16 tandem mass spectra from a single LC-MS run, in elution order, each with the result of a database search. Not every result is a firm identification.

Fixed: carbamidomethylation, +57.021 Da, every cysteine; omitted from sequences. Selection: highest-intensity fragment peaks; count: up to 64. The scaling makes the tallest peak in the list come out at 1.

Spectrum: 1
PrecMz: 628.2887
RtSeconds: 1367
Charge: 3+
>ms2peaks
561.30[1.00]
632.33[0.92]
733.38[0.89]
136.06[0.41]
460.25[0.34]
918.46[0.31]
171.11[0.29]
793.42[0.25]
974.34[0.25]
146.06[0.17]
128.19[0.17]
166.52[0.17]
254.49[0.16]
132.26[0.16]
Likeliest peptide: T[+79.9663]PASKSPSEGQTATTSPR 50%; alternatively TPASKS[+79.9663]PSEGQTATTSPR 25%; alternatively TPAS[+79.9663]KSPSEGQTATTSPR 5%; alternatively TPASKSPS[+79.9663]EGQTATTSPR 5%
Localization is not certain.
Ion assignments, assuming the first:
y4 460.25
y5 561.30
y6 632.33
y7 733.38
y9 918.46

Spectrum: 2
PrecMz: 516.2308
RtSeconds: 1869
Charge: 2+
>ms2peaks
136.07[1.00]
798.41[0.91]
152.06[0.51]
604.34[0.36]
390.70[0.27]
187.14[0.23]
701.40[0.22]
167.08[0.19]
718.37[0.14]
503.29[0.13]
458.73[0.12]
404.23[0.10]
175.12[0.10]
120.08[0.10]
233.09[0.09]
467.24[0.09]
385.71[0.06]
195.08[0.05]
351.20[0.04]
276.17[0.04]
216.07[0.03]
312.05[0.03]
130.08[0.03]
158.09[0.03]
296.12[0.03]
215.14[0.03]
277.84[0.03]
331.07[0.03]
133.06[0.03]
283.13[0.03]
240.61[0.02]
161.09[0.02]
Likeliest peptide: YS[+79.9663]PTVQTR 99%
Share of listed intensity explained: 25%
Ion assignments:
y1-NH3 158.09
y1 175.12
b2-H3PO4 233.09
y2 276.17
b2 331.07
y6^2 351.20
y7-H3PO4^2 385.71
y3 404.23
p-H3PO4^2 467.24
y4 503.29
y5 604.34
y6 701.40

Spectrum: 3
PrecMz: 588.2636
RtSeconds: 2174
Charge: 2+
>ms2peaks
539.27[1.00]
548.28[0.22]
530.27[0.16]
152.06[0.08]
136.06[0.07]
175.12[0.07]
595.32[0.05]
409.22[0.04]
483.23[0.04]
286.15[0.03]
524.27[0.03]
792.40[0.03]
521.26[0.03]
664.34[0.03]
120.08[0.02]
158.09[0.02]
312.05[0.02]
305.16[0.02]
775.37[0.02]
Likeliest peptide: [+42.0106]-SRQS[+79.9663]SVSFR 98%
Share of listed intensity explained: 68%
Ion assignments:
imm(F) 120.08
y1-NH3 158.09
y1 175.12
b2 286.15
y2-NH3 305.16
y3 409.22
b4-H3PO4 483.23
p-H3PO4^2 539.27
y5 595.32
y6-H3PO4 664.34
y7-H3PO4 792.40

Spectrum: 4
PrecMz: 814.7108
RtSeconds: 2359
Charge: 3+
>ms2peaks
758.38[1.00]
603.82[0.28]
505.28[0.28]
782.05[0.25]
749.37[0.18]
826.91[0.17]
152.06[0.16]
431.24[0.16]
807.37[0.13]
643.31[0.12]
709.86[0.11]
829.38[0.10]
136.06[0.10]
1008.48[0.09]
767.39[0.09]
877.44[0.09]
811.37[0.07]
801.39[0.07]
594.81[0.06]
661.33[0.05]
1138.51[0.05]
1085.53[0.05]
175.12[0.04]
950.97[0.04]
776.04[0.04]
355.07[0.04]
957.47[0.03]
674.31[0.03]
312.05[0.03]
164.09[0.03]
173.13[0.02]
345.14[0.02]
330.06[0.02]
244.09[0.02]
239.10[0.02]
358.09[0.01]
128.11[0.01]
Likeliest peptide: VTQDFTHPPDQS[+79.9663]PLRPDAANR 99%
Share of listed intensity explained: 79%
Ion assignments:
a2 173.13
y1 175.12
int QD 244.09
int TQD 345.14
y4 431.24
y9^2 505.28
y11-H3PO4^2 603.82
y6 643.31
y12-H3PO4^2 661.33
b6-H2O 674.31
y13-H3PO4^2 709.86
y14-H3PO4^2 758.38
p-H3PO4^3 782.05
a7 801.39
y14^2 807.37
b7-H2O 811.37
y15-H3PO4^2 826.91
b7 829.38
y16-H3PO4^2 877.44
y17-H3PO4^2 950.97
y18-H3PO4^2 1008.48
b10 1138.51

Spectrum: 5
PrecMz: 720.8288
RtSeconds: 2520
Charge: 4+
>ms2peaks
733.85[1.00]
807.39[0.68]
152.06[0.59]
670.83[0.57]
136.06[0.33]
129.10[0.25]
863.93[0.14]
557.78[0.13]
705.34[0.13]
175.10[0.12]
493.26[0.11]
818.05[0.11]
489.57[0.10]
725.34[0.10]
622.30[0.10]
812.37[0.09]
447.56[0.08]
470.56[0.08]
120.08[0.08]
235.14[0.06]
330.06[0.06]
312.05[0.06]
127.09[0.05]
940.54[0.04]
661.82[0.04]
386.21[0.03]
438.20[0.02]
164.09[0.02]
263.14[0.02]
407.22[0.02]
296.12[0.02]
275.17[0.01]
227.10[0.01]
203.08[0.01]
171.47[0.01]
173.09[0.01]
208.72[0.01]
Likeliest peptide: AMKPPGGESSNLFGS[+79.9663]PEEATPSSRPNR 90%
Share of listed intensity explained: 60%
Ion assignments:
imm(F) 120.08
int AT 173.09
b2 203.08
int PE 227.10
y3 386.21
y7^2 407.22
int PPGGE 438.20
y12^3 447.56
y9^2 493.26
y10^2 557.78
y11^2 622.30
y12-H2O^2 661.82
y12^2 670.83
y13-H3PO4^2 705.34
y14-H3PO4^2 733.85
y15-H3PO4^2 807.39
y16-H3PO4^2 863.93

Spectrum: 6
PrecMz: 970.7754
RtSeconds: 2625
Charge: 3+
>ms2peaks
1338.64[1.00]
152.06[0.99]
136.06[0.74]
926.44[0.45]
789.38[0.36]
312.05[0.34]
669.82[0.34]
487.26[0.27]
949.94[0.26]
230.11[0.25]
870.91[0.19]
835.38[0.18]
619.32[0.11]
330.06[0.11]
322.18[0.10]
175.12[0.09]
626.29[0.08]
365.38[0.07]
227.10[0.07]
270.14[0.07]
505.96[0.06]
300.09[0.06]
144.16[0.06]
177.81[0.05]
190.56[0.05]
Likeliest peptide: TQSGSSLS[+79.9663]LASAATTEPESVHSGGTPSQR 25%; alternatively TQSGSS[+79.9663]LSLASAATTEPESVHSGGTPSQR 20%; alternatively TQS[+79.9663]GSSLSLASAATTEPESVHSGGTPSQR 20%; alternatively TQSGS[+79.9663]SLSLASAATTEPESVHSGGTPSQR 20%
Localization is not certain.
Ion assignments, assuming the first:
y1 175.12
int EP 227.10
b2 230.11
y4 487.26
y13^2 669.82
y8 789.38
y16^2 835.38
y17^2 870.91
y9 926.44
y19^2 949.94
y13 1338.64

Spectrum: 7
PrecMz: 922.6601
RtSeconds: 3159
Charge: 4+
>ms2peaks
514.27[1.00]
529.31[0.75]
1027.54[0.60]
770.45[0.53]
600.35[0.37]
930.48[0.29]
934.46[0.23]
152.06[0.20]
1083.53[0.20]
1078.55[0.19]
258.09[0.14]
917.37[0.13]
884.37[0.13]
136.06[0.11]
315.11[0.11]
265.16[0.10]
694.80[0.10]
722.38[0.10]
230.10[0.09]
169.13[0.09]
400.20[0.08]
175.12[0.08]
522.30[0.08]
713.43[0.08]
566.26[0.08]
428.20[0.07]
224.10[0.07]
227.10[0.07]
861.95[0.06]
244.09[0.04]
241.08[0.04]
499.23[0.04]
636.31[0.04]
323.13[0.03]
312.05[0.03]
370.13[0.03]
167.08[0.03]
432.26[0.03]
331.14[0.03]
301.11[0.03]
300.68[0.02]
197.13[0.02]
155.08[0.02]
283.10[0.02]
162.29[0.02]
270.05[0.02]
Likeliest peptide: ENSGPVENGVS[+79.9663]DQEGEEQAREPELPCGLAPAVSR 65%; alternatively ENS[+79.9663]GPVENGVSDQEGEEQAREPELPCGLAPAVSR 20%
Localization is not certain.
Ion assignments, assuming the first:
int GP 155.08
y1 175.12
int PV 197.13
int EP 227.10
int PC-CO 230.10
b2 244.09
int PC 258.09
y5^2 265.16
int ENG-H2O 283.10
y6^2 300.68
int ENG 301.11
int PCG 315.11
int CGL 331.14
b4-H2O 370.13
int LPCG 428.20
y4 432.26
int PCGLA 499.23
y10^2 514.27
y5 529.31
b6-H2O 566.26
y6 600.35
y7 713.43
y8 770.45
y16^2 861.95
b9 884.37
y9 930.48
y10 1027.54
y20^2 1083.53

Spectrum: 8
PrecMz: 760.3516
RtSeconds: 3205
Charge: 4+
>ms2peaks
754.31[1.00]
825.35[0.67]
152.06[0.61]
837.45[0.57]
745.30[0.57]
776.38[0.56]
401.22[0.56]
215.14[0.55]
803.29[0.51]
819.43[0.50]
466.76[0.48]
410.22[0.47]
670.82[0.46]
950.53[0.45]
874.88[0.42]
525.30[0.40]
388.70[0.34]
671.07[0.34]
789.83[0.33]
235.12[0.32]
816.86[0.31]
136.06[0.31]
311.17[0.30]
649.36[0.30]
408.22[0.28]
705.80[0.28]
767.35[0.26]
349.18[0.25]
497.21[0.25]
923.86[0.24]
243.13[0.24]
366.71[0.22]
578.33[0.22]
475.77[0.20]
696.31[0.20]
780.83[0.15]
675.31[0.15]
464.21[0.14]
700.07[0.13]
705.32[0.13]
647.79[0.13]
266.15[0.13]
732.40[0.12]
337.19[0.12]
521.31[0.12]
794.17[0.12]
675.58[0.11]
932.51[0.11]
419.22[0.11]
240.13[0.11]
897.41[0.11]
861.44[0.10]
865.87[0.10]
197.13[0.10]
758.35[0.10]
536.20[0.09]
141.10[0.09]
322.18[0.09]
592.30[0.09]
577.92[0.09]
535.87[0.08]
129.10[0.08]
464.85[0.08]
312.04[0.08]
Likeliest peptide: ELPPAAAIGATSLVAAPHS[+79.9663]SSSS[+79.9663]PSKDSSR 15%; alternatively ELPPAAAIGATSLVAAPHSS[+79.9663]SSS[+79.9663]PSKDSSR 15%; alternatively ELPPAAAIGATSLVAAPHSSS[+79.9663]SS[+79.9663]PSKDSSR 10%; alternatively ELPPAAAIGATSLVAAPHS[+79.9663]S[+79.9663]SSSPSKDSSR 10%
Localization is not certain.
Ion assignments, assuming the first:
a2 215.14
int PAA 240.13
b2 243.13
int PPA 266.15
int PAAA 311.17
b3-H2O 322.18
int PPAA 337.19
y3 349.18
y7^2 388.70
int PPAAA 408.22
b4-H2O 419.22
y4 464.21
int PPAAAI 521.31
y14^3 535.87
y14^3 M+1 536.20
y5 592.30
y14-H3PO4^2 754.31
y7 776.38
y15-H3PO4^2 789.83
y14^2 803.29
y16-H3PO4^2 825.35
y17-H3PO4^2 874.88
b27^3 897.41
y17^2 923.86

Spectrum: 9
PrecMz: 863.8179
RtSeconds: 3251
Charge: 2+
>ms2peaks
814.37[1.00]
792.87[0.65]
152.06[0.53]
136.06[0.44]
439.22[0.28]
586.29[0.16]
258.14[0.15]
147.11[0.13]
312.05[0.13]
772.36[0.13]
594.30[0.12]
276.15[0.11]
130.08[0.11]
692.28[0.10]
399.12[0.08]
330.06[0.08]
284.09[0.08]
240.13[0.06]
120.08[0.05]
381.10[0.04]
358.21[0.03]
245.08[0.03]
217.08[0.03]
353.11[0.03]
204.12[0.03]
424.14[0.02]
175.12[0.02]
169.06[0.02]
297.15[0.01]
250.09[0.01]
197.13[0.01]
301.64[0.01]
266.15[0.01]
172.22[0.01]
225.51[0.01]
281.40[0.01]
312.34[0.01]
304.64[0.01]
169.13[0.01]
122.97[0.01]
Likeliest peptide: QGDDEQS[+79.9663]DWFYEK 90%
Share of listed intensity explained: 27%
Ion assignments:
imm(F) 120.08
y1-NH3 130.08
y1 147.11
b2-NH3 169.06
y2-H2O 258.14
y2 276.15
b3-NH3 284.09
b4-NH3 399.12
y3 439.22
y4 586.29
y5 772.36

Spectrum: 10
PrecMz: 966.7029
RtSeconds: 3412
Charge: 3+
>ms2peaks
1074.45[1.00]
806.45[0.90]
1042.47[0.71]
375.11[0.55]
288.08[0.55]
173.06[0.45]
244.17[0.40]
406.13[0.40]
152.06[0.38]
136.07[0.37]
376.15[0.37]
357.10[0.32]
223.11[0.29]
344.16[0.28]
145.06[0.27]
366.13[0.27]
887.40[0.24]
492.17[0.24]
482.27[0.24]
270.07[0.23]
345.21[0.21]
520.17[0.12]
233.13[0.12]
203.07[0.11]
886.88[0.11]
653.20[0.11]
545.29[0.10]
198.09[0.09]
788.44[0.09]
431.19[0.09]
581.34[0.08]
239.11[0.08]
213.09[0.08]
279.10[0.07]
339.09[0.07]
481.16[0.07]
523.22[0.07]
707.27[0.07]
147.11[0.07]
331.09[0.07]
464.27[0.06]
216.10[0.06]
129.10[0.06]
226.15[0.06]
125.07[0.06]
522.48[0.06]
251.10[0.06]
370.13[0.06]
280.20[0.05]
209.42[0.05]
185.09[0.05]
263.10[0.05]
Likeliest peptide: DGDSYDPYDFS[+79.9663]DTEEEM[+15.9949]PQVHTPK 55%; alternatively DGDSYDPYDFSDT[+79.9663]EEEM[+15.9949]PQVHTPK 35%
Localization is not certain.
Ion assignments, assuming the first:
y1-H2O 129.10
imm(Y) 136.07
a2 145.06
y1 147.11
b2 173.06
int DP-CO 185.09
int DS 203.07
int DP 213.09
int SY-CO 223.11
y2-H2O 226.15
y4-NH3^2 233.13
int HT 239.11
y2 244.17
int SY 251.10
int DF 263.10
b3-H2O 270.07
int YD 279.10
b3 288.08
y3 345.21
b4-H2O 357.10
int DSY 366.13
b4 375.11
int YDP 376.15
int EEM[+15.9949] 406.13
y4-H2O 464.27
int DSYD 481.16
y4 482.27
b5-H2O 520.17
y5 581.34
b6 653.20
y7-H2O 788.44
y7 806.45
y15-H3PO4^2 886.88
y18-H3PO4^2 1074.45

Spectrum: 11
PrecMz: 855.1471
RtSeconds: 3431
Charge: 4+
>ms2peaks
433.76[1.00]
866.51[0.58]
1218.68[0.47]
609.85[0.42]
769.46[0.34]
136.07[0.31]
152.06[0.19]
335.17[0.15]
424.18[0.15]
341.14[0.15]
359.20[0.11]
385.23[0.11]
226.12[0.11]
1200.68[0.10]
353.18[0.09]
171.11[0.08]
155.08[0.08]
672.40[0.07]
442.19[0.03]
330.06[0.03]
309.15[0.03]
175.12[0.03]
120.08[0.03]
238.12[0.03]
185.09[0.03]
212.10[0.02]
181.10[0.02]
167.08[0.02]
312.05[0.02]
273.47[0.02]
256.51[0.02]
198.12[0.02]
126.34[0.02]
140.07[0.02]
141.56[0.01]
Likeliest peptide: TSSDSALHTSVMNPS[+79.9663]PQDTYPGPTPPSILPSR 15%; alternatively TS[+79.9663]SDSALHTSVMNPSPQDTYPGPTPPSILPSR 10%; alternatively TSS[+79.9663]DSALHTSVMNPSPQDTYPGPTPPSILPSR 5%; alternatively TSSDSALHTS[+79.9663]VMNPSPQDTYPGPTPPSILPSR 5%
Localization is not certain.
Ion assignments, assuming the first:
int PG 155.08
int PS-H2O 167.08
y1 175.12
int PS 185.09
int PQ-CO 198.12
int NP 212.10
int PQ 226.12
int PQD 341.14
int PGPT 353.18
y3 359.20
y7^2 385.23
y8^2 433.76
int PQDT 442.19
y12^2 609.85
y6 672.40
y7 769.46
y8 866.51
y12-H2O 1200.68
y12 1218.68

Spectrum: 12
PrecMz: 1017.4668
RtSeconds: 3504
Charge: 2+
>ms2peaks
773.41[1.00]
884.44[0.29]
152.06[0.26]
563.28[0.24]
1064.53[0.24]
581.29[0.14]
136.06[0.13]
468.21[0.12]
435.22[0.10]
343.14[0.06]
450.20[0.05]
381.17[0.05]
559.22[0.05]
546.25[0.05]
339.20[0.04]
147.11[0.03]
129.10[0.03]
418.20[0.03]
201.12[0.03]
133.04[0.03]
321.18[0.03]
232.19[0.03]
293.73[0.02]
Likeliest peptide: LSCS[+79.9663]ELSLYQPLQNSSK 50%; alternatively LSCSELS[+79.9663]LYQPLQNSSK 25%; alternatively LS[+79.9663]CSELSLYQPLQNSSK 20%
Localization is not certain.
Ion assignments, assuming the first:
y1-H2O 129.10
imm(C(cam)) 133.04
y1 147.11
b2 201.12
y3 321.18
int QPL 339.20
b3-H2O 343.14
y4 435.22
y5-NH3 546.25
b5-H3PO4 559.22
y5 563.28
y7 773.41
y8-NH3 884.44
y9 1064.53

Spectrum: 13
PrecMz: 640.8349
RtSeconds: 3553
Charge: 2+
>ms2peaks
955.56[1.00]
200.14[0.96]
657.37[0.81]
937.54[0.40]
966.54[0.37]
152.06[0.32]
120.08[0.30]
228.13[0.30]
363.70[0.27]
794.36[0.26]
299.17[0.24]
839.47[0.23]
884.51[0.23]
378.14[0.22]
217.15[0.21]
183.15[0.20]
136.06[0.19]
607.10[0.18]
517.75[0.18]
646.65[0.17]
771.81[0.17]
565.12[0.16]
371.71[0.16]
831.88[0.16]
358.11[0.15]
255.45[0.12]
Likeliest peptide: NLALSRES[+79.9663]LVV 65%; alternatively NLALS[+79.9663]RESLVV 25%
Localization is not certain.
Ion assignments, assuming the first:
a2 200.14
y2 217.15
b2 228.13
b3 299.17
y8-H3PO4 884.51
y9-H3PO4 955.56
b9-H3PO4 966.54

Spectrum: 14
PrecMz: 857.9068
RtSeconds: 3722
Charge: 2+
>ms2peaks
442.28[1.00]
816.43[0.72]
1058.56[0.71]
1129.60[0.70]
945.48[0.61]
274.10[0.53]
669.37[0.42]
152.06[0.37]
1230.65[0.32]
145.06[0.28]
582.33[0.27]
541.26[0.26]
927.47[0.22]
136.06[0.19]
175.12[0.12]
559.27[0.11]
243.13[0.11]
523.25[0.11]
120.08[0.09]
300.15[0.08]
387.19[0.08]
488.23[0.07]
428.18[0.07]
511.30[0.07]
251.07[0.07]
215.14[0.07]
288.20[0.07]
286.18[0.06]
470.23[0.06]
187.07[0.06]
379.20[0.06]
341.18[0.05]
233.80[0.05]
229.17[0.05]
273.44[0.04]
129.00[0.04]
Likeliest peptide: SGELTALEFSAS[+79.9663]PGLR 98%
Share of listed intensity explained: 83%
Ion assignments:
imm(F) 120.08
b2 145.06
y1 175.12
int GE 187.07
int LT 215.14
int EL 243.13
b3 274.10
y2 288.20
int GEL 300.15
b4 387.19
y4 442.28
b5-H2O 470.23
b5 488.23
y5-H3PO4 511.30
b6-H2O 541.26
b6 559.27
y6-H3PO4 582.33
y7-H3PO4 669.37
y8-H3PO4 816.43
y9-H3PO4 945.48
y10-H3PO4 1058.56
y11-H3PO4 1129.60
y12-H3PO4 1230.65

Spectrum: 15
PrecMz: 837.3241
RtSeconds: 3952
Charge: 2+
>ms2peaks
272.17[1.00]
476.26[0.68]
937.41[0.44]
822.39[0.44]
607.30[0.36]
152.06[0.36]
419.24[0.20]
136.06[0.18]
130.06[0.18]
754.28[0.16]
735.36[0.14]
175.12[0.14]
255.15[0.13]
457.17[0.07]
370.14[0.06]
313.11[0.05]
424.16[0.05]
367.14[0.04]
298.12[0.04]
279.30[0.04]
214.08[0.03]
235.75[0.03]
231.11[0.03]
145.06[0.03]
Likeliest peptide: [-17.0265]-QWS[+79.9663]GSQDSQMGFPR 90%; alternatively [-17.0265]-QWSGS[+79.9663]QDSQMGFPR 10%
Localization is not certain.
Share of listed intensity explained: 70%
Ion assignments, assuming the first:
int GS 145.06
y1 175.12
y2-NH3 255.15
y2 272.17
b2 298.12
b3-H3PO4 367.14
y3 419.24
b4-H3PO4 424.16
y4 476.26
y5 607.30
y6 735.36
b7-H3PO4 754.28
y7 822.39

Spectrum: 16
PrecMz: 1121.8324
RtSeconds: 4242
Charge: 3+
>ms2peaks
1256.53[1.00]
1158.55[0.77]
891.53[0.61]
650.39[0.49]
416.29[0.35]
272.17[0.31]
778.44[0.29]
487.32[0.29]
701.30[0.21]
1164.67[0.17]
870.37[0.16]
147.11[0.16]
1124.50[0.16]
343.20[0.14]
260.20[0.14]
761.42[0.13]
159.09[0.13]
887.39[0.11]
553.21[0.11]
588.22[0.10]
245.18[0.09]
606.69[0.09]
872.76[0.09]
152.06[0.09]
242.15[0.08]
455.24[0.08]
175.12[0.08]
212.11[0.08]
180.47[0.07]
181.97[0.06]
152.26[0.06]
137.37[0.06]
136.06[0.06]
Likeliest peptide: LGATPETDEDLAWDSDNDSS[+79.9663]SSVLQYAGVLK 25%; alternatively LGATPETDEDLAWDSDNDS[+79.9663]SSSVLQYAGVLK 20%; alternatively LGATPET[+79.9663]DEDLAWDSDNDSSSSVLQYAGVLK 20%; alternatively LGATPETDEDLAWDS[+79.9663]DNDSSSSVLQYAGVLK 15%
Localization is not certain.
Ion assignments, assuming the first:
y1 147.11
imm(W) 159.09
b3 242.15
y2 260.20
b4 343.20
y4 416.29
y5 487.32
y6 650.39
y7-NH3 761.42
y7 778.44
y8 891.53

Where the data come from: The material is from Homo sapiens. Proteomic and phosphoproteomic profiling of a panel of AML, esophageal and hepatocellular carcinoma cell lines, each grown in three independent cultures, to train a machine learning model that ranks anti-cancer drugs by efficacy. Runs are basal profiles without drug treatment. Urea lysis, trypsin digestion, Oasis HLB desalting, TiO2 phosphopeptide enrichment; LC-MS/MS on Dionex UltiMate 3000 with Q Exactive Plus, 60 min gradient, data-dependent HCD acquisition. The digesting enzyme was trypsin. Instrument: Q Exactive Plus.